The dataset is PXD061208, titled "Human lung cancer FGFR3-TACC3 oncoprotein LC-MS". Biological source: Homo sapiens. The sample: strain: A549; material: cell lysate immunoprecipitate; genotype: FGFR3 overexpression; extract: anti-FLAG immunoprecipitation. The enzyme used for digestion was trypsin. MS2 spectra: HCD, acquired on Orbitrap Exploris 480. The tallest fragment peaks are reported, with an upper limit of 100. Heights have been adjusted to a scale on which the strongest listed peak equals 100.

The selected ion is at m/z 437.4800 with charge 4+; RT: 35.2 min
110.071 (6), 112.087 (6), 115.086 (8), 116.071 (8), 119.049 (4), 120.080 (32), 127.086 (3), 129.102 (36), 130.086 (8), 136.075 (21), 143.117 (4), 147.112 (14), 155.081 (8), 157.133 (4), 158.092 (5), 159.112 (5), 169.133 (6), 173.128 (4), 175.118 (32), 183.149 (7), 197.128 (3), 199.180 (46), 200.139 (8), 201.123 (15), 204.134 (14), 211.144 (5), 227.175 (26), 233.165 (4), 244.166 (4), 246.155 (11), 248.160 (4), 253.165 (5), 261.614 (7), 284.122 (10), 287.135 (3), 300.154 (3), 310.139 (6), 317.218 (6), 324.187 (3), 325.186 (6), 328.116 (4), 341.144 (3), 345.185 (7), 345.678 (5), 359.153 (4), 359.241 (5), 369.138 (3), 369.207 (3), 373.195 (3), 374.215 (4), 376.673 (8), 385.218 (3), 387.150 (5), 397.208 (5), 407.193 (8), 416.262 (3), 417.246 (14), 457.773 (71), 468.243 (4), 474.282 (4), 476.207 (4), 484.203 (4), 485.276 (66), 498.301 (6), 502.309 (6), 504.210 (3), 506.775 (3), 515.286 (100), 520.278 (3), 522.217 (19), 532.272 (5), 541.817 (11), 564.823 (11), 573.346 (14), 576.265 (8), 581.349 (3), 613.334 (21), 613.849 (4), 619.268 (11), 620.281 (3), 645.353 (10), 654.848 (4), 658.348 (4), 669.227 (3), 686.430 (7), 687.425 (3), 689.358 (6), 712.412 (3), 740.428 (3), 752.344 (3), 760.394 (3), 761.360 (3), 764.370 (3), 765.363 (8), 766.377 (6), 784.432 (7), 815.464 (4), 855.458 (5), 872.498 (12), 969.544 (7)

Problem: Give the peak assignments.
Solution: y1 (175.12) | y3 (417.25) | y4 (532.27) | y5 (645.35) | y7++ (457.77) | y8++ (515.29) | y9++ (564.82) | b3 (407.19) | b4 (522.22) | b4++ (261.61) | b5 (619.27) | b5++ (310.14) | y1-NH3 (158.09) | y2-NH3 (287.14) | y6-NH3 (784.43) | y8-NH3++ (506.78) | b4-H2O (504.21) | int. KDD (359.15) | int. DLR (385.22) | int. DLRL (498.30) | imm(R-NH3) (112.09) | imm(Y) (136.08)

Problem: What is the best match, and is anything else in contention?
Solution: YKDDPVDLRLDIER - 0.99

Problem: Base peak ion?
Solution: Peak at m/z 515.286, assigned y8++: the last 8 residues (DLRLDIER), charge 2+.

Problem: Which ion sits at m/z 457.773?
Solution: That's y7++ at m/z 457.773, in other words the last 7 residues (LRLDIER), charge 2+.

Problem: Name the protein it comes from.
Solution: Thyroid hormone receptor-associated protein 3 (THRAP3, Q9Y2W1), residues 710 to 723.